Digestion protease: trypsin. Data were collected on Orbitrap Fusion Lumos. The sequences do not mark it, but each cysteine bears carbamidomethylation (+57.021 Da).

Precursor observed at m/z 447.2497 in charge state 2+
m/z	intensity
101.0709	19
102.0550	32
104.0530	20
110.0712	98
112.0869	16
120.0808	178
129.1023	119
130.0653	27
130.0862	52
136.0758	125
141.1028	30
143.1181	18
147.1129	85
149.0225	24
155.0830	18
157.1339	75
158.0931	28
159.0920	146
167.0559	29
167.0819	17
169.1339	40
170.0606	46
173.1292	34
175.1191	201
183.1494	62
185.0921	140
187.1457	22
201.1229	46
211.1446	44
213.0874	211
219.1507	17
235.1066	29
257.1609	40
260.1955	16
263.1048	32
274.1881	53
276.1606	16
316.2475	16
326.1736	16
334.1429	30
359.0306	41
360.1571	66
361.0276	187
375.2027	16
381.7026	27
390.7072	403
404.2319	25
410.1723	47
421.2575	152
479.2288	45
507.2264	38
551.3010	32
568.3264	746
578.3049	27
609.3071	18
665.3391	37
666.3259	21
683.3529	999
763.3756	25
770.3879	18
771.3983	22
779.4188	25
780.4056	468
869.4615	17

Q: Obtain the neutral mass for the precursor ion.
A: 892.485 Da; that is (m/z − 1.00728) times 2.

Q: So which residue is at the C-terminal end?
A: Arginine, R.

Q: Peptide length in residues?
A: Length: 7 residues.

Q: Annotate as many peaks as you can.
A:
175.1191	y1 +R
274.1881	y2 +V
421.2575	y3 +F
568.3264	y4 +F
683.3529	y5 +D
780.4056	y6 +P
390.7072	y6++
211.1446	b2 +LP
326.1736	b3 +D
158.0931	y1-NH3
257.1609	y2-NH3
404.2319	y3-NH3
551.3010	y4-NH3
665.3391	y5-H2O
666.3259	y5-NH3
763.3756	y6-NH3
381.7026	y6-H2O++
183.1494	a2
185.0921	int(PD-CO)
213.0874	int(PD)
235.1066	int(DF-CO)
263.1048	int(DF)
360.1571	int(PDF)
410.1723	int(DFF)
507.2264	int(PDFF)
112.0869	R-NH3 immonium
120.0808	F immonium

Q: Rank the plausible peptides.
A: LPDFFVR, probability 99%

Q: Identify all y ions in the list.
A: y1, y2, y3, y4, y5 and y6.

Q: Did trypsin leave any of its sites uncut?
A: The peptide contains none.

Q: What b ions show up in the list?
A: b2 and b3.